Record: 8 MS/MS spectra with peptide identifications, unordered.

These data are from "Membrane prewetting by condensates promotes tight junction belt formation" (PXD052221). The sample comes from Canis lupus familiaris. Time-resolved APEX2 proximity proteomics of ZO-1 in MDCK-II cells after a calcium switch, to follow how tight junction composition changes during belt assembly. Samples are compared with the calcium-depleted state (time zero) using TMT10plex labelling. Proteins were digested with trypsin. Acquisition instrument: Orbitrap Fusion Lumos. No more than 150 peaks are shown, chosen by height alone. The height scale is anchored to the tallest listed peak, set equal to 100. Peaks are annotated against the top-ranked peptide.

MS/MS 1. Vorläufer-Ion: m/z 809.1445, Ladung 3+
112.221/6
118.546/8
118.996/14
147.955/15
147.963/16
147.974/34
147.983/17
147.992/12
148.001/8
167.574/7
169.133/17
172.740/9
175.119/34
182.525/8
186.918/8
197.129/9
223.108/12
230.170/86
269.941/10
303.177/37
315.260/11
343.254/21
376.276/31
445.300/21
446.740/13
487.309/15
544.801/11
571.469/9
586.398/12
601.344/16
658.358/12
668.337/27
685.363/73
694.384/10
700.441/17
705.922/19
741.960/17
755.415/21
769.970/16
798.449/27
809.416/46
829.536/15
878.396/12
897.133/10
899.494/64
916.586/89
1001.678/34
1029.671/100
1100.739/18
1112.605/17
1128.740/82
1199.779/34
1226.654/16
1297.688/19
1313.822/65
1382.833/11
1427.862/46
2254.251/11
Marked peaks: 175.119 is y1 +R | 303.177 is y2 +Q | 685.363 is y6 | 798.449 is y7 +L | 899.494 is y8 +T | 1112.605 is y10 +NV | 1226.654 is y11 +N | 1297.688 is y12 +A | 343.254 is b1 +[TMT6plex]-L | 916.586 is b4 +K[TMT6plex]SE | 1029.671 is b5 +L | 1128.740 is b6 +V | 1199.779 is b7 +A | 1313.822 is b8 +N | 1427.862 is b9 +N | 668.337 is y6-NH3 | 705.922 is b9-NH3++ | 315.260 is a1 | 1001.678 is a5 | 1100.739 is a6 | 169.133 is PV-CO internal | 197.129 is PV internal | 445.300 is K[TMT6plex]S internal | 230.170 is tag ion
Putative IDs:
1. [TMT6plex]-LK[TMT6plex]SELVANNVTLPVGEQR - high
PTMs: a TMT 6/10/11-plex tag on the N-terminus and a TMT 6/10/11-plex tag on K2; Share of listed intensity explained: 66%; Bonds covered: 12 of 17; Protein: Thymopoietin (TMPO, A0A8C0RZW8); Location: 318-335

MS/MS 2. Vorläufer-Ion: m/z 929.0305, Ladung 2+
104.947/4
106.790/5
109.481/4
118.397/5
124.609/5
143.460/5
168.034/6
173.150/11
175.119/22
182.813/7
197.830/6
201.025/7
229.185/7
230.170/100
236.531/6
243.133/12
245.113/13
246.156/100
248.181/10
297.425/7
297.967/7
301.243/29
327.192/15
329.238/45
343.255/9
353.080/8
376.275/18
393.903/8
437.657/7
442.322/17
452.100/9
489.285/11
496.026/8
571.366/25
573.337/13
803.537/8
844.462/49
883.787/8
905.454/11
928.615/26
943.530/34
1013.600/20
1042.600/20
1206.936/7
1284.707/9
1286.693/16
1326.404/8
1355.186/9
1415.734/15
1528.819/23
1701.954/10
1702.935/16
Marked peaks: 175.119 is y1 +R | 246.156 is y2 +A | 573.337 is y5 +VLD | 1013.600 is y9 | 1286.693 is y12 +ASD | 1415.734 is y13 +E | 1528.819 is y14 +I | 329.238 is b1 +[TMT6plex]-V | 442.322 is b2 +I | 571.366 is b3 +E | 844.462 is b6 +ASD | 943.530 is b7 +V | 1042.600 is b8 +V | 301.243 is a1 | 243.133 is IE internal | 230.170 is tag ion
Putative IDs:
1. [TMT6plex]-VIEASDVVLEVLDAR - high
PTMs: a TMT 6/10/11-plex tag on the N-terminus; Share of listed intensity explained: 63%; Bonds covered: 9 of 14; Protein: Guanine nucleotide-binding protein-like 3 (GNL3, A0A8P0NB34); Location: 137-151

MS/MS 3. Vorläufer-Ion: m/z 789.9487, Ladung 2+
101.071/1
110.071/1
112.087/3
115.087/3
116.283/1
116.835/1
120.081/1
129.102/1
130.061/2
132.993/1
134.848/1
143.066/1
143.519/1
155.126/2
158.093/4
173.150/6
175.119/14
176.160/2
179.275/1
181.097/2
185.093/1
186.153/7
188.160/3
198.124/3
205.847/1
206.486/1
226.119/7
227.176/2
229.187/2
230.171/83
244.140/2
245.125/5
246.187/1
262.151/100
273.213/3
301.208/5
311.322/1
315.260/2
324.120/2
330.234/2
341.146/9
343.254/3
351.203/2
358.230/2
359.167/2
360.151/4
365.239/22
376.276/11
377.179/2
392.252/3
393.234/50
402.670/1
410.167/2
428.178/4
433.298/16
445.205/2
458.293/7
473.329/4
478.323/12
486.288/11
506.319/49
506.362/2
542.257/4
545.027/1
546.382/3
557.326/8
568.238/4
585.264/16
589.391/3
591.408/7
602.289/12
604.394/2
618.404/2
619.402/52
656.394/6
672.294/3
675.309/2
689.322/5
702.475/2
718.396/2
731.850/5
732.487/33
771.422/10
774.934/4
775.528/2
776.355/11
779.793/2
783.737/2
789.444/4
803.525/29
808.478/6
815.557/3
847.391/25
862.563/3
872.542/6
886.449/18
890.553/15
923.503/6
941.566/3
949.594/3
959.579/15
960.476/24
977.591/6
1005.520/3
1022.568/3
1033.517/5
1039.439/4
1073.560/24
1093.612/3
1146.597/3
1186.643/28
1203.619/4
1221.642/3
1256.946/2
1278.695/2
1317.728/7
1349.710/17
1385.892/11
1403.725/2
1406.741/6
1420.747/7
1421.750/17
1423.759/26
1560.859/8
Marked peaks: 376.276 is y1 +K[TMT6plex] | 433.298 is y2 +G | 546.382 is y3 +I | 808.478 is y5 +DF | 923.503 is y6 +D | 1022.568 is y7 +V | 1093.612 is y8 +A | 1278.695 is y10 +GQ | 301.208 is b1 +[TMT6plex]-A | 358.230 is b2 +G | 486.288 is b3 +Q | 557.326 is b4 +A | 656.394 is b5 +V | 771.422 is b6 +D | 886.449 is b7 +D | 1033.517 is b8 +F | 1146.597 is b9 +I | 1203.619 is b10 +G | 273.213 is a1 | 330.234 is a2 | 458.293 is a3 | 1005.520 is a8 | 101.071 is imm Q | 120.081 is imm F | 230.171 is tag ion
Putative IDs:
1. [TMT6plex]-AGQAVDDFIGK[TMT6plex] - fairly high
PTMs: a TMT 6/10/11-plex tag on the N-terminus and a TMT 6/10/11-plex tag on K11; Share of listed intensity explained: 21%; Bonds covered: 10 of 10; Protein: 6-phosphogluconate dehydrogenase, decarboxylating (PGD, A0A8C0NZ22); Location: 77-87

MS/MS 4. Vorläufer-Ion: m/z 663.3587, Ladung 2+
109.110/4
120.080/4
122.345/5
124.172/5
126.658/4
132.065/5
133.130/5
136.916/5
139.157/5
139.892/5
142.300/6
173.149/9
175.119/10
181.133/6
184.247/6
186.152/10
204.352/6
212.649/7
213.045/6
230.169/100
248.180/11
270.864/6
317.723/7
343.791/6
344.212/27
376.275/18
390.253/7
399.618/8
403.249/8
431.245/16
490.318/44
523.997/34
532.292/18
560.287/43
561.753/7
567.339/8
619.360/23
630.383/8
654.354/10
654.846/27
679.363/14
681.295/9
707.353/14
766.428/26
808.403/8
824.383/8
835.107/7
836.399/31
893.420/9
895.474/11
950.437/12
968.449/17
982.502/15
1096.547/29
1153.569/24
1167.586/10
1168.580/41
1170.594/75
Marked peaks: 376.275 is y1 +K[TMT6plex] | 490.318 is y3 +GG | 619.360 is y4 +E | 766.428 is y5 +F | 895.474 is y6 +E | 982.502 is y7 +S | 344.212 is b1 +[TMT6plex]-N | 431.245 is b2 +S | 560.287 is b3 +E | 707.353 is b4 +F | 836.399 is b5 +E | 893.420 is b6 +G | 950.437 is b7 +G | 403.249 is a2 | 532.292 is a3 | 679.363 is a4 | 808.403 is a5 | 654.354 is p-H2O++ | 654.846 is p-NH3++ | 120.080 is imm F | 230.169 is tag ion
Putative IDs:
1. [TMT6plex]-NSEFEGGK[TMT6plex] - high
PTMs: a TMT 6/10/11-plex tag on the N-terminus and a TMT 6/10/11-plex tag on K8; Share of listed intensity explained: 53%; Bonds covered: 7 of 7; Protein: Nucleoporin 88 (NUP88, A0A8C0PN84); Location: 141-148

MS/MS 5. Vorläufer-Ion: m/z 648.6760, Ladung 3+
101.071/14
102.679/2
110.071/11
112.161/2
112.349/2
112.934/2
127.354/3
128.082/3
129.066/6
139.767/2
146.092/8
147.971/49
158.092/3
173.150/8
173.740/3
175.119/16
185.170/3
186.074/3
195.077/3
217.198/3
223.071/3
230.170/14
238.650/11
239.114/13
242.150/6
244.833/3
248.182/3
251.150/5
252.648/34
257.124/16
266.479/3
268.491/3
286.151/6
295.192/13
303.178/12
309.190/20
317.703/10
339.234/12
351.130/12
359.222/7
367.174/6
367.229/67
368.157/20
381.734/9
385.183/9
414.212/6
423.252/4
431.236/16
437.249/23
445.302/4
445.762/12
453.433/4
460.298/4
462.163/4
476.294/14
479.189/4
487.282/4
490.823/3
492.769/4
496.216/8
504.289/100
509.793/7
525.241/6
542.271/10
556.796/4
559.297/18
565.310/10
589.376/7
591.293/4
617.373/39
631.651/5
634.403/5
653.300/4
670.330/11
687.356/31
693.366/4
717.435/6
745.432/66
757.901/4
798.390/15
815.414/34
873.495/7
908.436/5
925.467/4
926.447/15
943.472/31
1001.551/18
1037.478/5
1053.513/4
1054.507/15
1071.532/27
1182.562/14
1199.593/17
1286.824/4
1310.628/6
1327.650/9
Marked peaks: 175.119 is y1 +R | 303.178 is y2 +Q | 431.236 is y3 +Q | 559.297 is y4 +Q | 687.356 is y5 +Q | 815.414 is y6 +Q | 943.472 is y7 +Q | 1071.532 is y8 +Q | 1199.593 is y9 +Q | 1327.650 is y10 +Q | 367.229 is b1 +[TMT6plex]-H | 504.289 is b2 +H | 252.648 is b2++ | 617.373 is b3 +L | 309.190 is b3++ | 745.432 is b4 +Q | 873.495 is b5 +Q | 437.249 is b5++ | 1001.551 is b6 +Q | 565.310 is b7++ +Q | 693.366 is b9++ +QQ | 158.092 is y1-NH3 | 286.151 is y2-NH3 | 414.212 is y3-NH3 | 542.271 is y4-NH3 | 670.330 is y5-NH3 | 798.390 is y6-NH3 | 926.447 is y7-NH3 | 1054.507 is y8-NH3 | 1182.562 is y9-NH3 | 1310.628 is y10-NH3 | 492.769 is b6-NH3++ | 556.796 is b7-NH3++ | 339.234 is a1 | 476.294 is a2 | 589.376 is a3 | 717.435 is a4 | 242.150 is LQ internal | 251.150 is HL internal | 257.124 is QQ internal | 385.183 is QQQ internal | 101.071 is imm Q | 110.071 is imm H | 230.170 is tag ion
Putative IDs:
1. [TMT6plex]-HHLQQQQQQQQQR - high
PTMs: a TMT 6/10/11-plex tag on the N-terminus; Share of listed intensity explained: 72%; Bonds covered: 12 of 12; Protein: TBC1 domain family member 5 (TBC1D5, A0A8P0TEM5); Location: 506-518

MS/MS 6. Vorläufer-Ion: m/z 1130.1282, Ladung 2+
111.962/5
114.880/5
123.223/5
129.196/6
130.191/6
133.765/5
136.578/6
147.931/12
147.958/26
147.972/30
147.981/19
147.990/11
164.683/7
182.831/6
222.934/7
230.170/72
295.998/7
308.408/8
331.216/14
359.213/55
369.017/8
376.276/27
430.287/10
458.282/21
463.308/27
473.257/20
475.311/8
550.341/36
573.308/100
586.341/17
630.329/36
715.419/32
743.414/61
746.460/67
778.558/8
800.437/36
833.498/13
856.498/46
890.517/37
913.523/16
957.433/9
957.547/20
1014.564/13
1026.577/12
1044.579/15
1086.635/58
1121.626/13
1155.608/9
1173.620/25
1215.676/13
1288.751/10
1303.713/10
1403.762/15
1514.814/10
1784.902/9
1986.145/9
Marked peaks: 376.276 is y1 +K[TMT6plex] | 463.308 is y2 +S | 550.341 is y3 +S | 746.460 is y5 +PV | 833.498 is y6 +S | 890.517 is y7 +G | 1086.635 is y9 +PV | 1215.676 is y10 +E | 1403.762 is y12 +TS | 359.213 is b1 +[TMT6plex]-E | 458.282 is b2 +V | 573.308 is b3 +D | 630.329 is b4 +G | 743.414 is b5 +L | 856.498 is b6 +L | 957.547 is b7 +T | 1044.579 is b8 +S | 1173.620 is b9 +E | 1026.577 is b8-H2O | 1155.608 is b9-H2O | 331.216 is a1 | 430.287 is a2 | 715.419 is a5 | 230.170 is tag ion
Putative IDs:
1. [TMT6plex]-EVDGLLTSEPVGSPVSSK[TMT6plex] - high
PTMs: a TMT 6/10/11-plex tag on the N-terminus and a TMT 6/10/11-plex tag on K18; Share of listed intensity explained: 69%; Bonds covered: 15 of 17; Protein: Ataxin 2 like (ATXN2L, A0A8C0R9B6); Location: 585-602

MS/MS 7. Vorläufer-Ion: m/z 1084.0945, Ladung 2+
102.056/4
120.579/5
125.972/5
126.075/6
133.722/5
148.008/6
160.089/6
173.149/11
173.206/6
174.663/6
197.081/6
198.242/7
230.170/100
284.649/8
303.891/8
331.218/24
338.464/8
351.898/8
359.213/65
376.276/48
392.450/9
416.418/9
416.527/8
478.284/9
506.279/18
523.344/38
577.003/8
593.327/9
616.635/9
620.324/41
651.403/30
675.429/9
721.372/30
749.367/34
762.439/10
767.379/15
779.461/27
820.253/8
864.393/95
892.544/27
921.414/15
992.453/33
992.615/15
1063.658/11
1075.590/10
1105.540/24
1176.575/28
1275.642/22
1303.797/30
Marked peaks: 376.276 is y1 +K[TMT6plex] | 523.344 is y2 +F | 651.403 is y3 +Q | 779.461 is y4 +Q | 892.544 is y5 +L | 1303.797 is y10 | 359.213 is b1 +[TMT6plex]-E | 506.279 is b2 +F | 620.324 is b3 +N | 749.367 is b4 +E | 864.393 is b5 +D | 921.414 is b6 +G | 992.453 is b7 +A | 1105.540 is b8 +L | 1176.575 is b9 +A | 1275.642 is b10 +V | 762.439 is y4-NH3 | 331.218 is a1 | 478.284 is a2 | 721.372 is a4 | 1075.590 is p-NH3++ | 102.056 is imm E | 230.170 is tag ion
Putative IDs:
1. [TMT6plex]-EFNEDGALAVLQQFK[TMT6plex] - high
PTMs: a TMT 6/10/11-plex tag on the N-terminus and a TMT 6/10/11-plex tag on K15; Share of listed intensity explained: 78%; Bonds covered: 14 of 14

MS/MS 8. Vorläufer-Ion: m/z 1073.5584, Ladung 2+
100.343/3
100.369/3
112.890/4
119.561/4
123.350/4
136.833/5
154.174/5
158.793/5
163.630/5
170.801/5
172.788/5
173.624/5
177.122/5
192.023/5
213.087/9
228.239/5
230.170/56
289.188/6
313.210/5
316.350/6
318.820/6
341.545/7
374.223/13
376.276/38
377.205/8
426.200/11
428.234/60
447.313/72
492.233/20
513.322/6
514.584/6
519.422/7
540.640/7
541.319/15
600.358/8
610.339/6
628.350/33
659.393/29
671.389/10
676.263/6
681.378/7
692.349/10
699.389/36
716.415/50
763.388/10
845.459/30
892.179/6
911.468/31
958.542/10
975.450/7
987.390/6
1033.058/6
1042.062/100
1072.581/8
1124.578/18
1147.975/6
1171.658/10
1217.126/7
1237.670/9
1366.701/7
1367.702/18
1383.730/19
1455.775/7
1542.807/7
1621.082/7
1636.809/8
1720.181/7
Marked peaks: 376.276 is y1 +K[TMT6plex] | 447.313 is y2 +A | 659.393 is y4 +PD | 716.415 is y5 +G | 845.459 is y6 +E | 958.542 is y7 +I | 1171.658 is y9 +VN | 1383.730 is y11 +PD | 377.205 is b1 +[TMT6plex]-M[Oxidation] | 492.233 is b2 +D | 692.349 is b4 +IS | 763.388 is b5 +A | 699.389 is y5-NH3 | 1366.701 is y11-NH3 | 428.234 is b2-CH4SO | 541.319 is b3-CH4SO | 628.350 is b4-CH4SO | 911.468 is b7-CH4SO | 1124.578 is b9-CH4SO | 1237.670 is b10-CH4SO | 426.200 is PDVN internal | 230.170 is tag ion
Putative IDs:
1. [TMT6plex]-M[Oxidation]DISAPDVNIEGPDAK[TMT6plex] - high
PTMs: a TMT 6/10/11-plex tag on the N-terminus, oxidation on M1 and a TMT 6/10/11-plex tag on K16; Share of listed intensity explained: 60%; Bonds covered: 11 of 15; Protein: AHNAK nucleoprotein (AHNAK, A0A8C0MJ24); Location: 5059-5074